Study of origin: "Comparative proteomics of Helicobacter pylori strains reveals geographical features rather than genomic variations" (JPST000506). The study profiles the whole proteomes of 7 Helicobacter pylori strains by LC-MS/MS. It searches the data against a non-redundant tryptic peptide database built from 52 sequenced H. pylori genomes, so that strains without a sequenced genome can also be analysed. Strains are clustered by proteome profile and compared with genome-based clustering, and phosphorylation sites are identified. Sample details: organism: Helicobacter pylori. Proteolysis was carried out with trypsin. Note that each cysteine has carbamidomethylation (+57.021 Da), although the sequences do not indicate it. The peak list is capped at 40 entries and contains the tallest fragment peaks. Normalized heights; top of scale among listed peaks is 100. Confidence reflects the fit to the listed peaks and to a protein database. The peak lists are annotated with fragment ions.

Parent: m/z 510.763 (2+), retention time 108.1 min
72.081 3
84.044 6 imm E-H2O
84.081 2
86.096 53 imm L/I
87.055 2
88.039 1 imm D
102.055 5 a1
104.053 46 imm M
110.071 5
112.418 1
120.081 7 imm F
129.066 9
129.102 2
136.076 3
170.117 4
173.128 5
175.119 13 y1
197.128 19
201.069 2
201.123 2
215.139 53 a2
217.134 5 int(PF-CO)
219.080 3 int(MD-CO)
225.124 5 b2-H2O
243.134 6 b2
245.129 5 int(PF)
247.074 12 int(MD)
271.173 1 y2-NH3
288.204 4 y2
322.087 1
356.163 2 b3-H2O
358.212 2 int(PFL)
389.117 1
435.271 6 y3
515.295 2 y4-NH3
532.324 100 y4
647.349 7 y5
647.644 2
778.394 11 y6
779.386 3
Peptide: EIMDPFLR, 99%
Modified residues: none; Theoretical neutral mass: 1019.5110 Da; Explained intensity: 85%; Protein's organism: Helicobacter pylori